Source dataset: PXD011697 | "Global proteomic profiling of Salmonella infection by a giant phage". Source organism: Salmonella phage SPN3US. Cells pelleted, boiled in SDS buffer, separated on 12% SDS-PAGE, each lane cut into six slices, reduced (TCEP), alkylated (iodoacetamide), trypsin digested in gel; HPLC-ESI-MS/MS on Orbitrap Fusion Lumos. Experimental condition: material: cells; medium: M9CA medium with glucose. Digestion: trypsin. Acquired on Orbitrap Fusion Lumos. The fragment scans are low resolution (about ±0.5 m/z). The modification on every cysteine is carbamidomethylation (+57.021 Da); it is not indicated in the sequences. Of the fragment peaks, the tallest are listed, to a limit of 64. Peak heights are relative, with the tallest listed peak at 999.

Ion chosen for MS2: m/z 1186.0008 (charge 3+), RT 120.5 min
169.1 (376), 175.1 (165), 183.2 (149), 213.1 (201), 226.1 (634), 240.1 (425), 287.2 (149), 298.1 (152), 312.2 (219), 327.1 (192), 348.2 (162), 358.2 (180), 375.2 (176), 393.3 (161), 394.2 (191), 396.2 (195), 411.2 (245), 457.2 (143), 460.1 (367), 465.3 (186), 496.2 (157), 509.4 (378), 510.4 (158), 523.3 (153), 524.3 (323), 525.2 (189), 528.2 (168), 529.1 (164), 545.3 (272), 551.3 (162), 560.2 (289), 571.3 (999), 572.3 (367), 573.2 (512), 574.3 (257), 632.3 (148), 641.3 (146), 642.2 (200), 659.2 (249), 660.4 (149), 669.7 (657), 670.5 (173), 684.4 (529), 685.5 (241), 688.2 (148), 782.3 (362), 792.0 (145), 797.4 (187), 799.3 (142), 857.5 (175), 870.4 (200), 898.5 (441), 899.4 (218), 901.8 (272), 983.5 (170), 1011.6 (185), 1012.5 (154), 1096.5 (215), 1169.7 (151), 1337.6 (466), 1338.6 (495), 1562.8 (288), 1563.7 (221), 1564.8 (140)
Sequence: AAM[+15.9949]LGLPLSLLPYSPDVPAAPQPAGTLTLLPVSLR
Confidence in the match: very high, 99%
PTMs: oxidation on M3
Theoretical neutral mass: 3554.9786 Da
Error: +0.5 ppm
Stretches of unproven order: A1-G5, P7-S9, P12-V17, P18-A20, P21-Q22, P23-A24, G25-T26, P31-V32, S33-L34
Annotation: y1 at 175.1 | b6 2+ at 287.2 | y3-NH3 at 358.2 | y3 at 375.2 | y4-NH3 at 457.2 | b5 at 460.1 | y5 at 571.3 | y5 iso1 at 572.3 | b6 at 573.2 | b6 iso1 at 574.3 | y6 at 684.4 | y6 iso1 at 685.5 | y7 at 797.4 | b9 at 870.4 | y8 at 898.5 | y8 iso1 at 899.4 | y18 2+ at 901.8 | b10 at 983.5 | y9 at 1011.6 | b11 at 1096.5 | y11 at 1169.7 | y13 at 1337.6 | b13-H2O at 1338.6 | y15 at 1562.8 | y15 iso1 at 1563.7